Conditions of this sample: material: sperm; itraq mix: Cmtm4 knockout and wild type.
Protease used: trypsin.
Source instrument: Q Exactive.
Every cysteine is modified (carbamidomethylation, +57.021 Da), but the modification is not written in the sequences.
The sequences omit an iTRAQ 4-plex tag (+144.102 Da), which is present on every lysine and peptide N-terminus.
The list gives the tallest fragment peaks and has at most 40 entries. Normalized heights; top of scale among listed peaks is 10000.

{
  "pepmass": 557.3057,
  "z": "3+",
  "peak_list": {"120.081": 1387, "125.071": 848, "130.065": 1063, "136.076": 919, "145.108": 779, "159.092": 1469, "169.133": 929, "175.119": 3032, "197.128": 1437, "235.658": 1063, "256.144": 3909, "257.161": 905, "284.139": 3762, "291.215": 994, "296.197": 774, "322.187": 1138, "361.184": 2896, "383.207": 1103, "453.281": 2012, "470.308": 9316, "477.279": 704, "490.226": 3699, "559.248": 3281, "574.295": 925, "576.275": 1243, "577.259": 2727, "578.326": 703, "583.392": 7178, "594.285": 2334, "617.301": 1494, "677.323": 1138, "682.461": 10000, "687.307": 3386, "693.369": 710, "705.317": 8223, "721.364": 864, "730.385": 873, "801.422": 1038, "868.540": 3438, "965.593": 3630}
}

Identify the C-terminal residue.
The residue is arginine (R).

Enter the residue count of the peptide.
Residues: 13.

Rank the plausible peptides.
  TDESQPWVLPVVR	high, 99%

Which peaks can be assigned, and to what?
145.108: intact tag; 159.092: imm. W; 169.133: PV-CO internal; 175.119: y1; 197.128: PV internal; 235.658: y4^2; 256.144: PW-CO internal; 257.161: y2-NH3; 284.139: PW internal; 296.197: PVV internal; 361.184: b2; 383.207: PWV internal; 453.281: y4-NH3; 470.308: y4; 490.226: b3; 559.248: b4-H2O; 577.259: b4; 583.392: y5; 677.323: a5; 682.461: y6; 687.307: b5-H2O; 705.317: b5; 868.540: y7; 965.593: y8

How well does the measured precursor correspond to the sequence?
Error in ppm: -0.3 (calculated m/z 557.3058).

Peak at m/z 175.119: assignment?
m/z 175.119, ion y1, the last residue (R), charge 1+.

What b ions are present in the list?
b2, b3, b4 and b5.